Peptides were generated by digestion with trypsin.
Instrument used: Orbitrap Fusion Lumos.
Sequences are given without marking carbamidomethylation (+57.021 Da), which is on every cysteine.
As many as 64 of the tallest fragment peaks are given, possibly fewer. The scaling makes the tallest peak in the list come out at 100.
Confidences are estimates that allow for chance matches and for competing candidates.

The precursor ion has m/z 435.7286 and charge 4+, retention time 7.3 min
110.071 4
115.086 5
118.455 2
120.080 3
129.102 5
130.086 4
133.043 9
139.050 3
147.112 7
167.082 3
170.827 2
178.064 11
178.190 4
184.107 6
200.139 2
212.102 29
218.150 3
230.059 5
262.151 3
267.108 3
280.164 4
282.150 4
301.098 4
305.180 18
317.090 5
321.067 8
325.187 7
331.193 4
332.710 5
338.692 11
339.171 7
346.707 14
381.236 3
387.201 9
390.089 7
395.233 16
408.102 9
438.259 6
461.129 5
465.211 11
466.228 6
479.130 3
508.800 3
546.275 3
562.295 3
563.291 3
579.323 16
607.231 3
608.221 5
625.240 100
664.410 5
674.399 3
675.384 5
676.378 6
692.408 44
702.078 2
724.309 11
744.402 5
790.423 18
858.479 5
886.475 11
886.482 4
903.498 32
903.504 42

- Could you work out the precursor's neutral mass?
  1738.885 Da. Working: subtract the proton mass 1.00728 from the m/z, then multiply by 4.

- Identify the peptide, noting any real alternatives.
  {"KAHEILPNLVCCSAK": "99%"}

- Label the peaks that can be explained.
  147.112 -> y1; 218.150 -> y2; 305.180 -> y3; 465.211 -> y4; 625.240 -> y5; 724.309 -> y6; 200.139 -> b2; 579.323 -> b5; 692.408 -> b6; 346.707 -> b6^2+; 395.233 -> b7^2+; 903.504 -> b8; 508.800 -> b9^2+; 129.102 -> y1-18; 130.086 -> y1-17; 607.231 -> y5-18; 608.221 -> y5-17; 562.295 -> b5-17; 674.399 -> b6-18; 675.384 -> b6-17; 886.475 -> b8-17; 664.410 -> a6; 184.107 -> internal-PN-28; 212.102 -> internal-PN; 267.108 -> internal-HE; 321.067 -> internal-CC; 325.187 -> internal-LPN; 390.089 -> internal-CCS-18; 408.102 -> internal-CCS; 110.071 -> imm(H); 133.043 -> imm(C(cam))

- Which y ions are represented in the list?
  y1, y2, y3, y4, y5 and y6.

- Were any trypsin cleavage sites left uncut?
  Count: 1. Location: after K1.

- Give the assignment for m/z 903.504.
  The ion observed at m/z 903.504 is b8. It represents the first 8 residues (KAHEILPN), charge 1+.